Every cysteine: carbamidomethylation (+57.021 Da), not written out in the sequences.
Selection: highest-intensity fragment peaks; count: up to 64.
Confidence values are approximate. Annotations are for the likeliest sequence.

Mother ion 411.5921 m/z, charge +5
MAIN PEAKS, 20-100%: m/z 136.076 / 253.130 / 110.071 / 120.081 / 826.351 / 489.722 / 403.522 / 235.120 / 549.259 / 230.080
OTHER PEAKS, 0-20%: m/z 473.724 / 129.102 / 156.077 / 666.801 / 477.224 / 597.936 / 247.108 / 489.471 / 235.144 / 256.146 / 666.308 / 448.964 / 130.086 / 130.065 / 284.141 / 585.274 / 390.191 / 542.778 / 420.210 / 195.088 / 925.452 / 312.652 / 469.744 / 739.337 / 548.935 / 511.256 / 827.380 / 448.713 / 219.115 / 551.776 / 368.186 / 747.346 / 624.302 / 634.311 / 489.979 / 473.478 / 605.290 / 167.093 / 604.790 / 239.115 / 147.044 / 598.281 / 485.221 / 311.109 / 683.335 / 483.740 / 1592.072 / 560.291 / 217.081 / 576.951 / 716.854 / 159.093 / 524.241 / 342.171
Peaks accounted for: imm H = 110.071; imm F = 120.081; imm Y = 136.076; y1 = 156.077; imm W = 159.093; GH-CO internal = 167.093; GH internal = 195.088; y2-H2O = 235.120; a2 = 235.144; y4²⁺ = 239.115; y6³⁺ = 247.108; y2 = 253.130; PW-CO internal = 256.146; PW internal = 284.141; YM[Oxidation] internal = 311.109; y5²⁺ = 312.652; y3 = 390.191; y10³⁺ = 403.522; y4 = 477.224; y15³⁺ = 548.935; y16³⁺ = 597.936; y13-H2O²⁺ = 716.854; y7 = 826.351; b9-H2O = 925.452
Sequences that fit:
  VYM[Oxidation]GHGGKPWVSDFSHPH	0.99
Molecular formula: C94H128N26O25S
Calculated mass: 2052.9265 Da
Explained intensity: 55%
From protein: Cytosolic non-specific dipeptidase (CNDP2, Q96KP4)
Location: 376-393
Taxon: Homo sapiens
Precursor neutral mass: 2052.924 Da

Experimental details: Source organism: Homo sapiens. The experiment used HCD for fragmentation.